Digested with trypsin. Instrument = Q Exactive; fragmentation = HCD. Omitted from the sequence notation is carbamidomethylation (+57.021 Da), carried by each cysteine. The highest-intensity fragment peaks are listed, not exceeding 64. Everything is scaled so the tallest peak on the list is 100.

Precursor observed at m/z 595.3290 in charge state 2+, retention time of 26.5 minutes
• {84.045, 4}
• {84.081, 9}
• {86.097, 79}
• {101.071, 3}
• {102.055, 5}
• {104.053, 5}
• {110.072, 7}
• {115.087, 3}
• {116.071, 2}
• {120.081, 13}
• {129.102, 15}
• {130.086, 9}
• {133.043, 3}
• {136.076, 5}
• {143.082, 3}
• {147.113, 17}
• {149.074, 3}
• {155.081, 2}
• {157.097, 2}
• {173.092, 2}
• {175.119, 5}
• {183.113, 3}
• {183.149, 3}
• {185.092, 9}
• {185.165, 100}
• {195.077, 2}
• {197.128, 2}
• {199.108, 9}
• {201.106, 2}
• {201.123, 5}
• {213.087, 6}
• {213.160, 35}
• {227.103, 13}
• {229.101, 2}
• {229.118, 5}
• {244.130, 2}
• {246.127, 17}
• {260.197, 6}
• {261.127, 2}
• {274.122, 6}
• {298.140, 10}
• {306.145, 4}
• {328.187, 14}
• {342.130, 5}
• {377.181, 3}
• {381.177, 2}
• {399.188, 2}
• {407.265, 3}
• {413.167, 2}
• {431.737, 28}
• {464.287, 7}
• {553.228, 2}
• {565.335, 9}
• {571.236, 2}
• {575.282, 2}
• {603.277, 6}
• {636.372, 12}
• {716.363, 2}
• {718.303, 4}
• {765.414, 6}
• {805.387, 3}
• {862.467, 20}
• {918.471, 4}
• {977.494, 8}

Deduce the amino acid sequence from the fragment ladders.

The precursor's neutral mass is 1188.643 Da, given m/z 595.3290 and charge 2+.

The y series is read from the C-terminus and starts from water plus a proton (19.018):
y1 147.113: +128.095 = K
y2 260.197: +113.084 = L/I
y3 407.265: +147.068 = F
y4 464.287: +57.022 = G
y5 565.335: +101.048 = T
y6 636.372: +71.037 = A
y7 765.414: +129.042 = E
y8 862.467: +97.053 = P
y9 977.494: +115.027 = D
Subtracting the last y ion from MH+: 212.16 = possibly L/I + V (order not shown)

b-ion ladder, read starting at the N-terminus, from a single proton (1.007):
b2 213.160: +212.153 = possibly L/I + V (order not shown)
b3 328.187: +115.027 = D

That gives [212.153 Da]DPEATGFLK; these steps do not settle the rest. Any L could be I.

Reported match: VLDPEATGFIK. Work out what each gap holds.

Gap 212.153 -> VL (212.152)
Calculated mass 1188.639 Da; observed 1188.643 Da.

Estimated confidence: high, 99%
Peak annotations: 84.05 immonium E-H2O, 84.08 immonium K-NH3, 86.10 immonium L/I, 102.06 immonium E, 120.08 immonium F, 129.10 y1-H2O, 130.09 y1-NH3, 147.11 y1, 155.08 internal-AT-H2O, 173.09 internal-AT, 185.09 internal-DP-CO, 185.17 a2, 199.11 internal-PE-CO, 201.12 internal-LD-CO, 213.09 internal-DP, 213.16 b2, 227.10 internal-PE, 229.12 internal-LD, 260.20 y2, 298.14 internal-PEA, 306.15 internal-TGF, 328.19 b3, 342.13 internal-DPE, 377.18 internal-ATGF, 399.19 internal-PEAT, 407.27 y3, 413.17 internal-DPEA, 431.74 y8++, 464.29 y4, 565.34 y5, 603.28 internal-PEATGF, 636.37 y6, 765.41 y7, 862.47 y8, 977.49 y9